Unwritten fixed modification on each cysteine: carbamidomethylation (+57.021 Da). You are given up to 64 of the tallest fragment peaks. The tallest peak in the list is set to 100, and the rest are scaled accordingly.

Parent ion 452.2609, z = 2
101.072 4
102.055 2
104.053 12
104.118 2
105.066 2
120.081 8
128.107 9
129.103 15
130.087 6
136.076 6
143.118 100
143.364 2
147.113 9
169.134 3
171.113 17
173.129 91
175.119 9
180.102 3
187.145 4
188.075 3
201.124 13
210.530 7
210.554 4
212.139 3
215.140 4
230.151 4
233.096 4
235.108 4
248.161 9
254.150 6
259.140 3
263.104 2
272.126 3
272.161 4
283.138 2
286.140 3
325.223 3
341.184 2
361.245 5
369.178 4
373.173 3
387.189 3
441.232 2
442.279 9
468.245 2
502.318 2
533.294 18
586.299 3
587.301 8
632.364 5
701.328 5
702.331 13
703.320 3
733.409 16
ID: GITVGDLTK
Confidence in the match: 99%
PTMs: none; Precursor error: -0.1 ppm; Share of listed intensity explained: 69%; Backbone bonds with an ion: 6 of 8; Protein match: Large ribosomal subunit protein uL10 (rplJ, Q0K604); Position in protein: 32-40; Species: Cupriavidus necator; Residues the ladder does not order: G1-I2, G5-D6
Peaks accounted for:
101.072 4 ?
102.055 2 ?
104.053 12 ?
104.118 2 ?
105.066 2 ?
120.081 8 ?
128.107 9 ?
129.103 15 y1-H2O
130.087 6 y1-NH3
136.076 6 ?
143.118 100 a2
143.364 2 ?
147.113 9 y1
169.134 3 ?
171.113 17 b2
173.129 91 int(TV-CO)
175.119 9 ?
180.102 3 ?
187.145 4 int(IT-CO)
188.075 3 ?
201.124 13 int(TV)
210.530 7 ?
210.554 4 ?
212.139 3 ?
215.140 4 int(IT)
230.151 4 y2-H2O
233.096 4 ?
235.108 4 ?
248.161 9 y2
254.150 6 b3-H2O
259.140 3 ?
263.104 2 ?
272.126 3 int(VGD)
272.161 4 b3
283.138 2 ?
286.140 3 int(GDL)
325.223 3 ?
341.184 2 ?
361.245 5 y3
369.178 4 ?
373.173 3 int(TVGD)
387.189 3 int(GDLT)
441.232 2 ?
442.279 9 ?
468.245 2 ?
502.318 2 ?
533.294 18 y5
586.299 3 ?
587.301 8 ?
632.364 5 y6
701.328 5 ?
702.331 13 ?
703.320 3 ?
733.409 16 y7

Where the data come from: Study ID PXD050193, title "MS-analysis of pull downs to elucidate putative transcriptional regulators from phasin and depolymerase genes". Sample species: Cupriavidus necator H16. Sample conditions: strain: Re2058/pCB113 (derived from H16); material: promoter pull-down eluate from crude protein extract; medium: mineral salts medium with canola oil and urea; treatment: promoter DNA pull-down. Protease for the digest: trypsin. Instrument for these spectra: Q Exactive HF. Processing: isotope clusters collapsed and converted to charge 1; other peaks left as measured.